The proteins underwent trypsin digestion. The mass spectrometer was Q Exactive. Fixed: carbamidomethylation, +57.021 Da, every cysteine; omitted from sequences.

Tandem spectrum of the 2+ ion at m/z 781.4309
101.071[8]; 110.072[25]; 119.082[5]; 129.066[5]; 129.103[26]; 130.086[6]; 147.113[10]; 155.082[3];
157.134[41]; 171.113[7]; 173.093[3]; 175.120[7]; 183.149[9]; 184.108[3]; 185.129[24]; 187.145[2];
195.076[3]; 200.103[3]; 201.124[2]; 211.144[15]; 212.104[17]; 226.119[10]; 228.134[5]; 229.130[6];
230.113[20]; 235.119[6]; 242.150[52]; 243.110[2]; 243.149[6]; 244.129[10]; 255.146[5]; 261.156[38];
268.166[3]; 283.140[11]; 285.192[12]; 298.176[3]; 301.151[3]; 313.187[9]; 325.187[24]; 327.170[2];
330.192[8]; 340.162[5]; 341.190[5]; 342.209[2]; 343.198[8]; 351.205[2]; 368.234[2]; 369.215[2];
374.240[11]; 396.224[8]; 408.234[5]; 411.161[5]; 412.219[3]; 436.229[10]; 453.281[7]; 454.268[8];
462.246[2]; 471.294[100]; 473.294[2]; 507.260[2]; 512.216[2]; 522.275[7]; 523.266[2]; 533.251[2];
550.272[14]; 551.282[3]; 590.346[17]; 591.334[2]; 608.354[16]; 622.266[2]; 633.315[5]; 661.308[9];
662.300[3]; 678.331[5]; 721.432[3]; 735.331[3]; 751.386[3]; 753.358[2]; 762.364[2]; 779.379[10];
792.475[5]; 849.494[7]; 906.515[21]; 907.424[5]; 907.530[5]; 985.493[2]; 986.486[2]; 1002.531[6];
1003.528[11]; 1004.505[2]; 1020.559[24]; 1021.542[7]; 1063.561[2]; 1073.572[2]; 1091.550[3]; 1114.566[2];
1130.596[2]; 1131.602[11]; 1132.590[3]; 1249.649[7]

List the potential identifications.
ALGATQNGGALHPLNK
Confidence in the match: 0.90

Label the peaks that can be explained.
mz,ion
147.11,y(1) +K
261.16,y(2) +N
374.24,y(3) +L
471.29,y(4) +P
608.35,y(5) +H
721.43,y(6) +L
792.48,y(7) +A
849.49,y(8) +G
906.52,y(9) +G
1020.56,y(10) +N
185.13,b(2) +AL
242.15,b(3) +G
313.19,b(4) +A
1091.55,b(12)
129.10,y(1)-H2O
130.09,y(1)-NH3
244.13,y(2)-NH3
453.28,y(4)-H2O
454.27,y(4)-NH3
1003.53,y(10)-NH3
396.22,b(5)-H2O
753.36,b(9)-NH3
157.13,a(2)
285.19,a(4)
1063.56,a(12)
129.07,internal GA
155.08,internal AT-H2O
171.11,internal LG
173.09,internal AT
183.15,internal PL-CO
211.14,internal PL
212.10,internal TQ-H2O
228.13,internal LN
230.11,internal TQ
235.12,internal HP
243.11,internal QN
283.14,internal ATQ-H2O
301.15,internal ATQ
325.19,internal PLN
343.20,internal LGAT
462.25,internal HPLN
101.07,immonium Q
110.07,immonium H